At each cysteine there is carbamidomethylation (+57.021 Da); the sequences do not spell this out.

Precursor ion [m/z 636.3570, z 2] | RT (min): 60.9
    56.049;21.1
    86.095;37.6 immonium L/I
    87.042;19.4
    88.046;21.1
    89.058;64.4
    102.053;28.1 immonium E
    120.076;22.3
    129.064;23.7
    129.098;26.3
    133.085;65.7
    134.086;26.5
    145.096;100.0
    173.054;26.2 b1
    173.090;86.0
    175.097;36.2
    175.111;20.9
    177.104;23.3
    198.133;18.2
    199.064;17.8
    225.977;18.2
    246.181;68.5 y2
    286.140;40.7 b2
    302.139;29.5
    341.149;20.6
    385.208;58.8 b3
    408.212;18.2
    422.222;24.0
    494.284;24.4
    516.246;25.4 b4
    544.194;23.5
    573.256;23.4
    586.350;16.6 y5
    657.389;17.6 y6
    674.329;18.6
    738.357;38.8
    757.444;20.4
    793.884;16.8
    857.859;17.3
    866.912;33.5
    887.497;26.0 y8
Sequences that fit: {"[+43.0058]-ELVMVAKPDVK": 0.90}
Modifications: carbamylation on the N-terminus | Elemental formula: C56H98N14O17S | Error: +3.1 ppm | Matched intensity: 27% | Cleavages seen: 7 of 10 | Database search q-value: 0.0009 | Source protein: Serine protease (HFX_6076, I3RAE3) | Position in protein: 16-26 | Protein's organism: Haloferax mediterranei | Measured neutral mass: 1270.699 Da | Stretches of unproven order: K7-D9, V10-K11

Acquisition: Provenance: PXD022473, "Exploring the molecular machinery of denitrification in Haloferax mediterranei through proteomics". Sample organism: Haloferax mediterranei ATCC 33500. Sample conditions: strain: R-4 (ATCC 33500); material: membrane fraction (detergent micelles); genotype: wild type; treatment: anaerobic with 50 mM nitrate (denitrifying); time: 6 days anaerobic incubation; medium: 20% salt water with 0.5% yeast extract; extract: Triton X-100 solubilised membrane proteins; method: reversed-phase peptide LC, positive ESI QTOF, Auto MS/MS. The protease here was trypsin. Peptide fragmentation: CID.